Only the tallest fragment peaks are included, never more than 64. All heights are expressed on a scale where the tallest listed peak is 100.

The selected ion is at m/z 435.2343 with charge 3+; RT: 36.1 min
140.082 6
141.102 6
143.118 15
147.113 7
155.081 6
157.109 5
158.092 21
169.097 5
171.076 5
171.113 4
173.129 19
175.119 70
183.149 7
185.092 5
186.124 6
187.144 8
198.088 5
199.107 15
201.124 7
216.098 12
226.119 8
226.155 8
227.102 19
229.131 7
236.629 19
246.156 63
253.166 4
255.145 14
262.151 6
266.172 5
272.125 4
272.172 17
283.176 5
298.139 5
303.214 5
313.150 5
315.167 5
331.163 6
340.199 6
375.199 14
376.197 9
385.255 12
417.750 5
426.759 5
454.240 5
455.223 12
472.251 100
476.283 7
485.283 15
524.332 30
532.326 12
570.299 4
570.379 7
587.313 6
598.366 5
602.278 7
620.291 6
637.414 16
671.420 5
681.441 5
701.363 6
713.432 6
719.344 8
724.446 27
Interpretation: SDKTTSVIPEAR (near certain)
Modifications: none
Molecular formula: C54H94N16O21
Calculated monoisotopic mass: 1302.6779 Da
Error: +2.4 ppm
Share of listed intensity explained: 49%
Backbone bonds with an ion: 6 of 11
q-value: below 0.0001
From protein: Radial spoke head component 4A (RSPH4A, F6Q808)
Position in protein: 107-118
Organism: Equus caballus
Observed mass: 1302.681 Da
Peaks accounted for: 175.119 y1+, 246.156 y2+, 375.199 y3+, 472.251 y4+, 236.629 y4++, 331.163 b3+, 620.291 b6+, 157.109 y1-H2O+, 158.092 y1-NH3+, 229.131 y2-NH3+, 454.240 y4-H2O+, 455.223 y4-NH3+, 313.150 b3-H2O+, 602.278 b6-H2O+, 199.107 int PE-CO, 227.102 int PE, 298.139 int PEA

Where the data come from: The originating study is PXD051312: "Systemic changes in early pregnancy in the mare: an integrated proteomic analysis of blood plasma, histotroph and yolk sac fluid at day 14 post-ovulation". Species: Equus caballus. The peptides result from digestion with trypsin. Fragmentation: HCD.